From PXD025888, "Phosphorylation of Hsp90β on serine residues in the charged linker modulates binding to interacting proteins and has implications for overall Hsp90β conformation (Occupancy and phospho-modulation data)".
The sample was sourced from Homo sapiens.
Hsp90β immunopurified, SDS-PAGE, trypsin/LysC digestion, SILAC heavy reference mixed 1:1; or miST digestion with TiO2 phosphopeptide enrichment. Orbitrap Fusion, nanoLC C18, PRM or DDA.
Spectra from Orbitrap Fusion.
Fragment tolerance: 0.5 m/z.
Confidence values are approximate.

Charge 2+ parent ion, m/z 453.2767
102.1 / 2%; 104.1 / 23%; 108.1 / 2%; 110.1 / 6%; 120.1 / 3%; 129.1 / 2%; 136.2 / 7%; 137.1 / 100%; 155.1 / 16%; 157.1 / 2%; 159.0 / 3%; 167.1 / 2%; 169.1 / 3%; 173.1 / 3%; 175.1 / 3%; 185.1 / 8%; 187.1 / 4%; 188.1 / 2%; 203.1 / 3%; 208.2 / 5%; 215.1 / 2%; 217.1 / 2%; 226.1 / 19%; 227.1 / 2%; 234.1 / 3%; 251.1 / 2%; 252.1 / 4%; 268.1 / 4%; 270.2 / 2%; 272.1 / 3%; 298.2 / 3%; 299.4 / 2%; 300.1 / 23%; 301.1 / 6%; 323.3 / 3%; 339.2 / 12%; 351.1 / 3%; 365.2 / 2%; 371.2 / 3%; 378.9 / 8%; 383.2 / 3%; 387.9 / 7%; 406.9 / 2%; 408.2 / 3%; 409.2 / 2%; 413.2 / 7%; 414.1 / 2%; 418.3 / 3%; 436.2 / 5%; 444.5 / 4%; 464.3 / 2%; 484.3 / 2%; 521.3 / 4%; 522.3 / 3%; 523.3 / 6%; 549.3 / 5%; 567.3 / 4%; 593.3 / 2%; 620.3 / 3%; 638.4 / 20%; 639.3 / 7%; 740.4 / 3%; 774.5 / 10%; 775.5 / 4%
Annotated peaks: 155.1 (y1+ +K[+8.0142]), 226.1 (y2+ +A), 339.2 (y3+ +I), 523.3 (y5+ +AI), 638.4 (y6+ +D), 774.5 (y7+ +K[+8.0142]), 268.1 (b2+ +MK[+8.0142]), 383.2 (b3+ +D), 567.3 (b5+ +AI), 137.1 (y1-H2O+), 208.2 (y2-H2O+), 620.3 (y6-H2O+), 251.1 (b2-NH3+), 365.2 (b3-H2O+), 436.2 (b4-H2O+), 549.3 (b5-H2O+), 639.3 (y6+ isotope), 775.5 (y7+ isotope)
Putative peptide: MK[+8.0142]DAIIAK[+8.0142]
ID confidence: 99%
Modifications: a heavy SILAC label on K2 and a heavy SILAC label on K8
Chemical formula: C27[13C]12H72N6[15N]4O11S
Precursor error: +0.2 ppm
Bonds covered: 6 of 7
Species: Homo sapiens
Neutral mass: 904.539 Da